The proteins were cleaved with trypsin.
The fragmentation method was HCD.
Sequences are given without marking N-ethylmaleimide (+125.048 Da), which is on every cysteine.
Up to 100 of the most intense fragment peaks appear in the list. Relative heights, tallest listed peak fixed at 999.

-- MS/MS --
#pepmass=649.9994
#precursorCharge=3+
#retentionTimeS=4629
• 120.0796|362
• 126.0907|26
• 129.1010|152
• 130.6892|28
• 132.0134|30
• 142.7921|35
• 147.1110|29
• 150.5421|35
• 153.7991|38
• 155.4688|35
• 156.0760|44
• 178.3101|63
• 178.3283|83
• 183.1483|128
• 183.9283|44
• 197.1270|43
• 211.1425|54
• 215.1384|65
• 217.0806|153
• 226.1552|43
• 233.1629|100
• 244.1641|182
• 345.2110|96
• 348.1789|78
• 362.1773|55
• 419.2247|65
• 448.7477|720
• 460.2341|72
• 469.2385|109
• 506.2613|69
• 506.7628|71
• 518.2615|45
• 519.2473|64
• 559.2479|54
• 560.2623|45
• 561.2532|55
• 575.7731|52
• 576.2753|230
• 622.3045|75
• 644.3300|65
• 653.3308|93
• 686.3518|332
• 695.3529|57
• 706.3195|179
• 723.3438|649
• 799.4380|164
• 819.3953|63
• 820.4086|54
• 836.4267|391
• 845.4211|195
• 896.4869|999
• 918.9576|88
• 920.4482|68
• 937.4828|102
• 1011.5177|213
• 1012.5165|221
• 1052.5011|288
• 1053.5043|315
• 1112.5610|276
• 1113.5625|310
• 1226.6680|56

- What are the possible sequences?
  - KFENGFITDPICLTPK, probability 0.99

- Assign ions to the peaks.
  y1 = 147.11, y2 = 244.16, y3 = 345.21, y5 = 686.35, y6 = 799.44, y7 = 896.49, y7(2+) = 448.75, y8 = 1011.52, y8(2+) = 506.26, y9 = 1112.56, b4 = 519.25, b5 = 576.28, b6 = 723.34, b6(2+) = 362.18, b7 = 836.43, b8 = 937.48, b8(2+) = 469.24, b9 = 1052.50, y1-18 = 129.10, y2-18 = 226.16, b5-17 = 559.25, b6-17 = 706.32, b7-17 = 819.40, b8-17 = 920.45, b8-18(2+) = 460.23, a6 = 695.35, prec-17(3+) = 644.33, internal-PI-28 = 183.15, internal-IT-18 = 197.13, internal-PI = 211.14, internal-IT = 215.14, internal-TD = 217.08, internal-GFIT = 419.22, internal-PICLT = 653.33, imm F = 120.08, y8(2+)+i = 506.76, y8+i = 1012.52, b9+i = 1053.50, y9+i = 1113.56

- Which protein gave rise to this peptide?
  Inosine-5'-monophosphate dehydrogenase (FGENESH: predicted gene_1.27, A0A0K3CAJ2, Rhodotorula toruloides), residues 116 to 131; number of other genes with the same peptide: 3.